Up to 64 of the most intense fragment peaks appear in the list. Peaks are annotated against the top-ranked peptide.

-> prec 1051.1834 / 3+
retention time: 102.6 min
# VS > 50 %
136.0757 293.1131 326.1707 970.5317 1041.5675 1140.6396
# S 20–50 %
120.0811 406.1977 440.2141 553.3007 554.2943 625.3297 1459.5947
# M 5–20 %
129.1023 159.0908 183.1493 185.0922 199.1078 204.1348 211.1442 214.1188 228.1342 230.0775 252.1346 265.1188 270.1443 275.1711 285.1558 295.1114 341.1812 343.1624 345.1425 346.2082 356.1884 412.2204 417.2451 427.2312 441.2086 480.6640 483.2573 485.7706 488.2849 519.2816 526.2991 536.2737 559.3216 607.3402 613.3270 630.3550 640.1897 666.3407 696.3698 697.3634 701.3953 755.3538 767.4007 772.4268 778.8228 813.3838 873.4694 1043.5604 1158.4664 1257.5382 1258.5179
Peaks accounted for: {"204.13": "y2 +GK", "275.17": "y3 +A", "346.21": "y4 +A", "417.25": "y5 +A", "488.28": "y6 +A", "559.32": "y7 +A", "630.36": "y8 +A", "701.40": "y9 +A", "772.43": "y10 +A", "873.47": "y11 +T", "970.53": "y12 +P", "485.77": "y12 2+", "1041.57": "y13 +A", "1140.64": "y14 +V", "293.11": "b2 +YE", "406.20": "b3 +L", "519.28": "b4 +L", "813.38": "b6 +FM[Oxidation]", "1158.47": "b9 +DDD", "1257.54": "b10 +V", "1459.59": "b12 +SD", "129.10": "y1-H2O", "613.33": "y8-NH3", "265.12": "a2", "183.15": "int PL-CO", "199.11": "int PT", "211.14": "int PL", "214.12": "int AAA", "228.13": "int NL", "230.08": "int DN", "252.13": "int APT-H2O", "270.14": "int APT", "285.16": "int AAAA", "295.11": "int FM[Oxidation]", "326.17": "int DPL", "341.18": "int APTA", "343.16": "int LDN", "412.22": "int PTAAA", "440.21": "int PLDN", "483.26": "int PTAAAA", "553.30": "int PLDNL", "120.08": "imm(F)", "136.08": "imm(Y)"}
Leading candidate: YELLFM[Oxidation]DDDVSDPLDNLVAPTAAAAAAAAGK
How sure: 90%
Calculated monoisotopic mass: 3150.5067 Da | Mass error: +6.9 ppm | Intensity explained: 79% | Source protein: LD07162p (vig, Q9V426) | Order not shown by the fragments: Y1-E2, F5-M6, S11-D12, P13-L17, G30-K31

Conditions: The sample originates from Drosophila melanogaster. Proteins were subjected to digestion with trypsin. The measurements used Q Exactive as the mass spectrometer and HCD for fragmentation.